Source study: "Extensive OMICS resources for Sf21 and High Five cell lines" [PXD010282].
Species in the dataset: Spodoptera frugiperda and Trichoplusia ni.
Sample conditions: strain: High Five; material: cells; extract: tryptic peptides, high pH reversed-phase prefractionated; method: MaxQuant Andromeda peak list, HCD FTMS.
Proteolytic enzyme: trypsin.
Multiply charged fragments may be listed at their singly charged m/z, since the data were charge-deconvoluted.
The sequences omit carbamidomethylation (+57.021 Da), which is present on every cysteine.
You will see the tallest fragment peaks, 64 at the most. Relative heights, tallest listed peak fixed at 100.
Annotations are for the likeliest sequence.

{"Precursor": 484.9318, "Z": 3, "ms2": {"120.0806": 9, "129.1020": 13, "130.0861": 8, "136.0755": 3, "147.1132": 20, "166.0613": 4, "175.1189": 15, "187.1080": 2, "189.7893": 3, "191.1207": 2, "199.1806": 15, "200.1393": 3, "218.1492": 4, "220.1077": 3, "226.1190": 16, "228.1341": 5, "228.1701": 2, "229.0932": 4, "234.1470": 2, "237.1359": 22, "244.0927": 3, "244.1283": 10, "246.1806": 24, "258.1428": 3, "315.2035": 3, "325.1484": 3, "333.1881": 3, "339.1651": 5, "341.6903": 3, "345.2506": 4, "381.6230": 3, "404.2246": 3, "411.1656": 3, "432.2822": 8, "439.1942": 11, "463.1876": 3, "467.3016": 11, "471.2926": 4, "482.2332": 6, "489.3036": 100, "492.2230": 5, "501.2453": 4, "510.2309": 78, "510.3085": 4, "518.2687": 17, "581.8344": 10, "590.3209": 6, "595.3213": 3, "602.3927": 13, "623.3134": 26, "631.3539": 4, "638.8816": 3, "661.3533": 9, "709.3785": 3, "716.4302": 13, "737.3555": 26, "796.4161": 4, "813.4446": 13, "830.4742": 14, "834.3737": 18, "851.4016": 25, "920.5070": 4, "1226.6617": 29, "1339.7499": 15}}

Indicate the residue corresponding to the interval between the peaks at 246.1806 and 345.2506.
With a residue mass of 99.0684, valine (V) matches the gap of 99.0700.

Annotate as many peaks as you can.
129.1020 (y1-H2O) | 130.0861 (y1-NH3) | 147.1132 (y1) | 187.1080 (int SV) | 200.1393 (int LN-CO) | 226.1190 (int GSV-H2O) | 228.1341 (int LN) | 228.1701 (y2-H2O) | 229.0932 (int NN) | 237.1359 (b2) | 244.1283 (int GSV) | 246.1806 (y2) | 258.1428 (int LGS) | 345.2506 (y3) | 411.1656 (int HSDA) | 432.2822 (y4) | 439.1942 (b4) | 471.2926 (y5-H2O) | 482.2332 (a5) | 489.3036 (y5) | 492.2230 (b5-H2O) | 510.2309 (b5) | 595.3213 (a6) | 602.3927 (y6) | 623.3134 (b6) | 716.4302 (y7) | 737.3555 (b7) | 813.4446 (y8-NH3) | 830.4742 (y8) | 834.3737 (b8-NH3) | 851.4016 (b8)

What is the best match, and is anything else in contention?
VHSDALNNLGSVVK (prob. 0.99)

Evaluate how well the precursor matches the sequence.
theoretical_mz=484.9317; error=+0.2 ppm.